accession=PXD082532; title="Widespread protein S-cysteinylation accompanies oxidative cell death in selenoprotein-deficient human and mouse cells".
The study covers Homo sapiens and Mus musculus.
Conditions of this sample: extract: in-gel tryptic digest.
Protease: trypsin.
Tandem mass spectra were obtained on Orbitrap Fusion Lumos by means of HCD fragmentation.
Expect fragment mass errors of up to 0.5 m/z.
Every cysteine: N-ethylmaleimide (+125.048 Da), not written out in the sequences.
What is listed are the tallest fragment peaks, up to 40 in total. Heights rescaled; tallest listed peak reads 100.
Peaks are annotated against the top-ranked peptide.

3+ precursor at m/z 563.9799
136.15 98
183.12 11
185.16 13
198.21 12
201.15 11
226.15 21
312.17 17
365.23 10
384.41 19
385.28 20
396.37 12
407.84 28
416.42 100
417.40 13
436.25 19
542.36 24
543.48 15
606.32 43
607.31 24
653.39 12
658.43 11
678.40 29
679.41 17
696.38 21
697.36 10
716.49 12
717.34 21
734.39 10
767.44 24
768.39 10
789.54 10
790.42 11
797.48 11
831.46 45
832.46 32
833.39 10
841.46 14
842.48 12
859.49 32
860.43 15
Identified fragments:
mz,ion
416.42,y8++
136.15,imm Y
831.46,y8+
606.32,y6+
859.49,b7+
678.40,b6-H2O+
696.38,b6+
717.34,y7-NH3+
385.28,b3+
436.25,y4+
860.43,b7+ isotope
841.46,b7-H2O+
653.39,y12++
183.12,y3++
201.15,y2-NH3+
697.36,b6+ isotope
365.23,y3+
734.39,y7+
Suggested sequence: [Acetyl]-KLTPITYPQGLAM[Oxidation]AK (0.70)